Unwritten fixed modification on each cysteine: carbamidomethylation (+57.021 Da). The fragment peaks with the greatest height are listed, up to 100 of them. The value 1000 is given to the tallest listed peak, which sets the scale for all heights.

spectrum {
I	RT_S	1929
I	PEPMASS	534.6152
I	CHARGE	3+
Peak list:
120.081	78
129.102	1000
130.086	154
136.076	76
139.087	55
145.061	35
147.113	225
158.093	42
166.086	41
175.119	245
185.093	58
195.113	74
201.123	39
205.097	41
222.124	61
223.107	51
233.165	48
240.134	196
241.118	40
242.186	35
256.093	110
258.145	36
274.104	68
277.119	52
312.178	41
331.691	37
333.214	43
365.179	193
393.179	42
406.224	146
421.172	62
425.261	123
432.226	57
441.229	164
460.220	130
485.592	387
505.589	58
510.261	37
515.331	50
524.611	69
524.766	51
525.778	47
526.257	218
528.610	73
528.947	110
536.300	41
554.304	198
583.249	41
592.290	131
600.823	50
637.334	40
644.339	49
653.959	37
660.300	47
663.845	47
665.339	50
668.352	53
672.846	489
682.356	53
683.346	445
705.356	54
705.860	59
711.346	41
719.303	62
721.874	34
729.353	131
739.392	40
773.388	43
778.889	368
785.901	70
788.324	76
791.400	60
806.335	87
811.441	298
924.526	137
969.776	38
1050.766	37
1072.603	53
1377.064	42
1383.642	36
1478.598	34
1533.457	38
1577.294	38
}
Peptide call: EKGSEFLKEELHR
Chance of being right: 99%
Close rivals: none
Elemental formula: C70H112N20O23
Monoisotopic mass: 1600.8209 Da
Error: +1.8 ppm
Explained intensity: 40%
Bond coverage: 11 of 12
Protein: Guanine nucleotide exchange factor for Rab-3A (RAB3IL1, Q8TBN0)
Residues: 73-85
Species: Homo sapiens
Precursor neutral mass: 1600.824 Da
Marked peaks: y11++ = 672.846 | y5 = 683.346 | y6 = 811.441 | y1 = 175.119 | y4 = 554.304 | b2-H2O = 240.134 | y6++ = 406.224 | y7 = 924.526 | y3 = 425.261 | int GSE-H2O = 256.093 | p-H2O+++ iso1 = 528.947 | F immonium = 120.081 | p-H2O+++ = 528.610 | int GSE = 274.104 | int GSEF = 421.172 | b7 = 791.400 | b12-H2O++ iso1 = 705.860 | b12-H2O++ = 705.356 | b9++ = 524.766 | y5-H2O = 665.339 | y9++ = 600.823 | y10++ = 644.339 | y11-H2O++ = 663.845 | b6-H2O = 660.300 | b7-H2O = 773.388 | y1-NH3 = 158.093 | y8++ = 536.300 | y2 = 312.178 | b2-NH3 = 241.118 | b2 = 258.145

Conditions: Species: Homo sapiens. The sample: clinical group: histologically normal; time: fetal; material: ovary; extract: basic reversed-phase peptide fractionation; method: basic reversed-phase fractionation, LTQ Orbitrap Elite; fraction: 18. Cleavage enzyme: trypsin. Fragmentation by HCD.